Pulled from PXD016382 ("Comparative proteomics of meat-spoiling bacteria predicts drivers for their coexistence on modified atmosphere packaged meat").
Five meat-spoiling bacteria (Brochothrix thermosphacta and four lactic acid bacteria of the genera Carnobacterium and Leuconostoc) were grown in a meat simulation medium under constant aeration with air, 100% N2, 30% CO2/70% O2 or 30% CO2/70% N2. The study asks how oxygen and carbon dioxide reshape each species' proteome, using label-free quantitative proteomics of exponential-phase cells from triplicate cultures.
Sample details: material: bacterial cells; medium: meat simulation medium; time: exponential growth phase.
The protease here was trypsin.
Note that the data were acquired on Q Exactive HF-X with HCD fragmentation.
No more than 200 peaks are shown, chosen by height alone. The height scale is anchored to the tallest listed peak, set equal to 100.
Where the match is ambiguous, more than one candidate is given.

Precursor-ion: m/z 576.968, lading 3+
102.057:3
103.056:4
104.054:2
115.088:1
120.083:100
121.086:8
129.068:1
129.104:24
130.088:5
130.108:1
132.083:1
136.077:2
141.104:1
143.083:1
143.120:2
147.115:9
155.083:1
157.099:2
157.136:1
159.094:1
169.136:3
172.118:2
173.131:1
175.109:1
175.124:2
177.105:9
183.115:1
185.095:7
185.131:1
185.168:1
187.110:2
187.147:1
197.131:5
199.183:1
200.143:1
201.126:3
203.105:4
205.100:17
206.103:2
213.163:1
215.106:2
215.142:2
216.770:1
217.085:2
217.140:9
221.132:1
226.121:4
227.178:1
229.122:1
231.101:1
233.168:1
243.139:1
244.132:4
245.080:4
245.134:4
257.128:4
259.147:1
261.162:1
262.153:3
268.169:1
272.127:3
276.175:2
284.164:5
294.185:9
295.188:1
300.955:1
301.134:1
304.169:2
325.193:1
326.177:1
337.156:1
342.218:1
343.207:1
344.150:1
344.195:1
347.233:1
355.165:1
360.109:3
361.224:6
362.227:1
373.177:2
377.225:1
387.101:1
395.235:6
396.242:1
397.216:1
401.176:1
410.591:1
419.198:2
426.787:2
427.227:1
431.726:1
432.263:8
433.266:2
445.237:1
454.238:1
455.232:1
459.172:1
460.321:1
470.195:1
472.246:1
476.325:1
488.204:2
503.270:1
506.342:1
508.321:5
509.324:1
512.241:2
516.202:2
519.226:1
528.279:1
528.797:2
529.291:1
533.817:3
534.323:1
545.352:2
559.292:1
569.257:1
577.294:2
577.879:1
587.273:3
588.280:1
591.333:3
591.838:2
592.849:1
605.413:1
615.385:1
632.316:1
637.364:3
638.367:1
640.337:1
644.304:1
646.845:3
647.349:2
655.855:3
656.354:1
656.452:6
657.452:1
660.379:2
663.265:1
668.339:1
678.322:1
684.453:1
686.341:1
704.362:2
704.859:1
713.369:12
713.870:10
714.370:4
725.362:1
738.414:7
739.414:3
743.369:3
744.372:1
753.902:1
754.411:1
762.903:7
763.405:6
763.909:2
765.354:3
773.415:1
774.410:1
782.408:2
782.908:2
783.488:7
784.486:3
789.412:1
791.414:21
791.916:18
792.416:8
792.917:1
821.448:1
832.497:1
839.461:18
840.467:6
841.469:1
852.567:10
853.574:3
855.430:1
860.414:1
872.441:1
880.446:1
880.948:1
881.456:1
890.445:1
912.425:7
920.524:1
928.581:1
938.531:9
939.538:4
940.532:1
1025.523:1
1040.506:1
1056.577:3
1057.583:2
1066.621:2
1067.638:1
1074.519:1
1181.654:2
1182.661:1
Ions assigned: 102.057 Imm-E, 120.083 Imm-F, 121.086 Imm-F M+1, 129.104 y1-H2O, 130.088 y1-NH3, 130.108 y1-H2O M+1, 147.115 y1, 157.099 int GV, 173.131 int VT-CO, 175.109 int TT-CO, 177.105 a2, 183.115 int VT-H2O, 185.095 int TT-H2O, 187.110 int VD-CO, 187.147 int LT-CO, 197.131 int LT-H2O, 201.126 int VT, 203.105 int TT, 205.100 b2, 206.103 b2 M+1, 215.106 int VD, 215.142 int LT, 217.085 int DE-CO, 231.101 int TE, 243.139 int EL, 244.132 int DK, 245.080 int DE, 272.127 int GVD, 276.175 a3, 294.185 y2, 295.188 y2 M+1, 304.169 b3, 344.150 int VDE, 355.165 int EDK-H2O, 360.109 int DED, 373.177 int EDK, 377.225 y3-H2O, 395.235 y3, 396.242 y3 M+1, 419.198 b4, 445.237 int TTEL, 472.246 int EDKV, 488.204 int DEDK, 508.321 y4, 509.324 y4 M+1, 533.817 y9^2, 534.323 y9^2 M+1, 591.333 y10^2, 591.838 y10^2 M+1, 637.364 y5, 638.367 y5 M+1, 646.845 y11-H2O^2, 647.349 y11-H2O^2 M+1, 655.855 y11^2, 656.354 y11^2 M+1, 663.265 b6, 704.362 y12-H2O^2, 704.859 y12-H2O^2 M+1, 713.369 y12^2, 713.870 y12^2 M+1, 714.370 y12^2 M+2, 738.414 y6, 739.414 y6 M+1, 753.902 y13-H2O^2, 754.411 y13-H2O^2 M+1, 762.903 y13^2, 763.405 y13^2 M+1, 763.909 y13^2 M+2, 782.408 y14-H2O^2, 782.908 y14-H2O^2 M+1, 791.414 y14^2, 791.916 y14^2 M+1, 792.416 y14^2 M+2, 792.917 y14^2 M+3, 821.448 y7-H2O, 839.461 y7, 840.467 y7 M+1, 841.469 y7 M+2, 890.445 b8, 920.524 y8-H2O, 938.531 y8, 939.538 y8 M+1, 1066.621 y9, 1074.519 b10-H2O, 1181.654 y10, 1182.661 y10 M+1
Candidates, best first:
1. FGVDEDKVTTELTFK (99%)
Mods: none; Elemental formula: C78H121N17O27; Monoisotopic mass: 1727.8618 Da; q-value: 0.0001; Taxon: Carnobacterium maltaromaticum